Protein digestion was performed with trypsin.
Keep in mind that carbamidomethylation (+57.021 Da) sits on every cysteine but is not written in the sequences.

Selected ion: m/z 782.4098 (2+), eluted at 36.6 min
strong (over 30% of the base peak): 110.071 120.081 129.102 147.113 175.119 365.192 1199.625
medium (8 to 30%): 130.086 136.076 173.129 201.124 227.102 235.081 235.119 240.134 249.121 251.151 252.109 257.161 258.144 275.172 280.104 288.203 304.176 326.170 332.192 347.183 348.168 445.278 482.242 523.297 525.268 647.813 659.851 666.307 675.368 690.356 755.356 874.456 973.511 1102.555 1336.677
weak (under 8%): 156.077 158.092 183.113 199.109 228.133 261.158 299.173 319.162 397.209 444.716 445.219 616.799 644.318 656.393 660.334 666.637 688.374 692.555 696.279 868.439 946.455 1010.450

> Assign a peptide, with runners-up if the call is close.
INHPEVAQTEIGQK
Conf.: very high, 99%

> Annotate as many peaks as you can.
y1 +K (147.113); y2 +Q (275.172); y3 +G (332.192); y4 +I (445.278); y6 +TE (675.368); y8 +AQ (874.456); y10 +EV (1102.555); y11 +P (1199.625); y12 +H (1336.677); b2 +IN (228.133); b3 +H (365.192); b6 +PEV (690.356); y1-H2O (129.102); y1-NH3 (130.086); y2-H2O (257.161); y2-NH3 (258.144); y12-H2O++ (659.851); y12-NH3++ (660.334); b3-H2O (347.183); b3-NH3 (348.168); b4-NH3 (445.219); int. PE-CO (199.109); int. PE (227.102); int. HP (235.119); int. NH (252.109); int. VAQ (299.173); int. PEV (326.170); int. PEVA (397.209); int. PEVAQ (525.268); H immonium (110.071)